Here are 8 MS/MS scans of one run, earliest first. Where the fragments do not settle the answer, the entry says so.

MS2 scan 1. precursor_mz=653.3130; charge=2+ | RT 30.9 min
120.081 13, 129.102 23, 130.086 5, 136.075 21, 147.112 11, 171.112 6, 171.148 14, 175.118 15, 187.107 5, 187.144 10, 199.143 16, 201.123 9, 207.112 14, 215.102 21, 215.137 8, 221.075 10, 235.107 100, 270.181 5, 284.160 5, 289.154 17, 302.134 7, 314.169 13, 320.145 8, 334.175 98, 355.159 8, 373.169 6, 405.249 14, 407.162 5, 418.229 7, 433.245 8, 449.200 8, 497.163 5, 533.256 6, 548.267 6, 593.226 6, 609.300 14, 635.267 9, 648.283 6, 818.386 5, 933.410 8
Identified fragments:
y1-H2O: 129.10
y1: 147.11
a2: 187.14
b2: 215.14
y9: 933.41
y4: 418.23
y5: 533.26
y6: 648.28
y1-NH3: 130.09
b3-H2O: 284.16
y8: 818.39
Interpretation: LTSADGLN[Deamidated]DAAEK
How sure: 90%
Other candidates: -

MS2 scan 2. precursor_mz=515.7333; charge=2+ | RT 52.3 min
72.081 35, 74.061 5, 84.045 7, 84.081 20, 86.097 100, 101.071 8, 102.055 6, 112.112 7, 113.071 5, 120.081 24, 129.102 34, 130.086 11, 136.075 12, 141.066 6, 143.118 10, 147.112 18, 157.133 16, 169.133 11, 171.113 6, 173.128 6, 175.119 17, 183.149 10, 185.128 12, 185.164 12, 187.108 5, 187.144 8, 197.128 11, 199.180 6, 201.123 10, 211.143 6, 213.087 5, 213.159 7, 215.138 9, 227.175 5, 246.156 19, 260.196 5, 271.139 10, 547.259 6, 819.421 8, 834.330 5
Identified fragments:
imm L/I: 86.10
y2: 246.16
y1: 175.12
a2: 169.13
b2: 197.13
a1: 112.11
y4: 547.26
y7: 834.33
Interpretation: [Delta:H(2)C(2)]-LGGDDWDAR
How sure: 60%
Other candidates: none of these - 40%

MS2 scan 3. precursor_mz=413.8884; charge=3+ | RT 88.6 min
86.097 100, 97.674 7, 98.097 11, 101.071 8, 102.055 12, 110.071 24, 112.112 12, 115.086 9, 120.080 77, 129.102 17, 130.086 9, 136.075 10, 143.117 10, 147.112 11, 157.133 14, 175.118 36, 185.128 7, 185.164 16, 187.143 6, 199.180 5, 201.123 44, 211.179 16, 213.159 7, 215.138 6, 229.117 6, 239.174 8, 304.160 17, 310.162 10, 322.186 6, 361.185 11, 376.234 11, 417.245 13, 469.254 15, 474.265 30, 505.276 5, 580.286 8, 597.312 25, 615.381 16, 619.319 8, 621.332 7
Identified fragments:
imm L/I: 86.10
imm F: 120.08
y1: 175.12
y4: 474.27
imm H: 110.07
y2: 304.16
a2: 211.18
y3: 417.25
imm E: 102.06
a1: 98.10
b3: 376.23
b5++: 310.16
b2: 239.17
b5: 619.32
y5: 621.33
b4: 505.28
Interpretation: [Delta:H(2)C(2)]-VLHENFGIER
How sure: 85%
Other candidates: none of these - 15%

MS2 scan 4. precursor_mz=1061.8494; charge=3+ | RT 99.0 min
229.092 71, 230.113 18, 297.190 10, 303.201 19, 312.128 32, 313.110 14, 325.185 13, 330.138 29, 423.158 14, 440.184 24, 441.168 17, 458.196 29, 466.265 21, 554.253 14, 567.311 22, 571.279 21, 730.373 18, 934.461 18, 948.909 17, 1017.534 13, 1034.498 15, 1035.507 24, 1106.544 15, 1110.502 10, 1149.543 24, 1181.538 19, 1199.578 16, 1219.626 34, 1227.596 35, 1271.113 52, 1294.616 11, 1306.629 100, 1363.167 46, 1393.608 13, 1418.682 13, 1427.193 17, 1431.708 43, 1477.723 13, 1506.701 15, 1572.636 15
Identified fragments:
y24++: 1306.63
b2: 229.09
y23++: 1271.11
y25++: 1363.17
y13: 1431.71
y22++: 1227.60
y11: 1219.63
b3-H2O: 312.13
b3: 330.14
b4: 458.20
y9: 1035.51
y20++: 1149.54
b4-H2O: 440.18
y5: 567.31
y4: 466.27
b5: 571.28
y3: 303.20
y8: 934.46
y6: 730.37
int(TQ): 230.11
b4-NH3: 441.17
y26++: 1427.19
y10: 1106.54
y18++: 1034.50
b3-NH3: 313.11
b5-NH3: 554.25
y27++: 1477.72
y26-NH3++: 1418.68
Interpretation: NNTQIASGVTETTYRDPDLATGFYTYGVK via the M+1 peak
How sure: 99%
Other candidates: -

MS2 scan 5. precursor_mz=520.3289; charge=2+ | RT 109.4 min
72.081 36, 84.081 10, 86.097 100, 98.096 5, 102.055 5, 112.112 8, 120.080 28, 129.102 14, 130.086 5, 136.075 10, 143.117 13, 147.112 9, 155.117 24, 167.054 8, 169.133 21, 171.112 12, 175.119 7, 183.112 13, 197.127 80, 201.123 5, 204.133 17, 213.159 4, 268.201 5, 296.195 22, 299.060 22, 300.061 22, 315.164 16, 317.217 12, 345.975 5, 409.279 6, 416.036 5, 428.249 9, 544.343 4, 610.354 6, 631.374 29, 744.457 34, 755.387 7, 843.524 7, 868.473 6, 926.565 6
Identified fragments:
imm L/I: 86.10
b2: 197.13
imm V: 72.08
y7: 744.46
y6: 631.37
b3: 296.20
a2: 169.13
y2: 204.13
int(ISN): 315.16
y1-H2O: 129.10
int(IS-H2O): 183.11
int(LG-CO): 143.12
y3: 317.22
int(LG): 171.11
imm K-NH3: 84.08
int(ISNL): 428.25
y1: 147.11
a1: 112.11
y8: 843.52
b6: 610.35
b4: 409.28
a3: 268.20
y1-NH3: 130.09
int(IS): 201.12
y5: 544.34
int(VI): 213.16
Interpretation: [Delta:H(2)C(2)]-LGVISNLLGK
How sure: 75%
Other candidates: none of these - 25%

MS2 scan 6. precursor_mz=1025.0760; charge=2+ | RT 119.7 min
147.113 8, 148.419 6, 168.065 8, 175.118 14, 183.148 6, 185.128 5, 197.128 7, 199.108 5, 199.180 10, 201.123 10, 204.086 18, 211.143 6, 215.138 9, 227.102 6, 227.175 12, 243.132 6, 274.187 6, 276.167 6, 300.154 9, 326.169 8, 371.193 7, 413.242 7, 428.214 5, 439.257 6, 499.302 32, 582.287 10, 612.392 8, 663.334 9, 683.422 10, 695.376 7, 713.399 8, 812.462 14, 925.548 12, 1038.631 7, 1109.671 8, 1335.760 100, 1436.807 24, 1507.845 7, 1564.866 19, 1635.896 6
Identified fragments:
y12: 1335.76
y4: 499.30
y13: 1436.81
y15: 1564.87
y7: 812.46
y1: 175.12
b2: 227.18
y8: 925.55
a2: 199.18
y6: 683.42
int(LAD): 300.15
int(IE-CO): 215.14
y10: 1109.67
int(LADA): 371.19
y14: 1507.85
b8-H2O: 695.38
y9: 1038.63
b4: 413.24
int(LP-CO): 183.15
y2: 274.19
int(LP): 211.14
int(IE): 243.13
y16: 1635.90
int(PE): 227.10
int(TP): 199.11
int(LA): 185.13
Interpretation: ILADAGATPEALIEALPQVR via the M+1 peak
How sure: 99%
Other candidates: -

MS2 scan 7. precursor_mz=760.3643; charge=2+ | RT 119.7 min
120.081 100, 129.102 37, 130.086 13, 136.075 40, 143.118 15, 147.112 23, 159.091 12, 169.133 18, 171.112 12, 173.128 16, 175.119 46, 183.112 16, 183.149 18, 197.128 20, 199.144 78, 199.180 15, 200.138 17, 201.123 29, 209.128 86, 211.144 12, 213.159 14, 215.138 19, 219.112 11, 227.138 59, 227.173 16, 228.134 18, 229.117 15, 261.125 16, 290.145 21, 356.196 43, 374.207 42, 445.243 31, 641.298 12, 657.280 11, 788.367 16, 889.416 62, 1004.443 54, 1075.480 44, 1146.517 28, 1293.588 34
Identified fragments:
imm F: 120.08
b2-H2O: 209.13
a2: 199.14
y7: 889.42
b2: 227.14
y8: 1004.44
y1: 175.12
y9: 1075.48
b3-H2O: 356.20
b3: 374.21
y11: 1293.59
b4: 445.24
y10: 1146.52
y2: 290.15
y6: 788.37
y5: 641.30
int(FA): 219.11
Interpretation: [Delta:H(2)C(2)]-VTFAADTFFGFDR
How sure: 85%
Other candidates: none of these - 15%

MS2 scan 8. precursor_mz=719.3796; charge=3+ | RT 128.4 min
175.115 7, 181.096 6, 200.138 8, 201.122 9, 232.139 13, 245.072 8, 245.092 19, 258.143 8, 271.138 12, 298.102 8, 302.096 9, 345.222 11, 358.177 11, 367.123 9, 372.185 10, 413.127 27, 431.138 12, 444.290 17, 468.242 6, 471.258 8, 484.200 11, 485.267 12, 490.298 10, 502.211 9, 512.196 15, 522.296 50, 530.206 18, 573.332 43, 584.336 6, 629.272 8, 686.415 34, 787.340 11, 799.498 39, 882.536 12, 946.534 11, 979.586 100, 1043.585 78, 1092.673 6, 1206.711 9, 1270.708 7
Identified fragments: no assignments
Interpretation: not identified

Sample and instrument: Protease: trypsin. Data were collected with HCD fragmentation on Q Exactive Plus.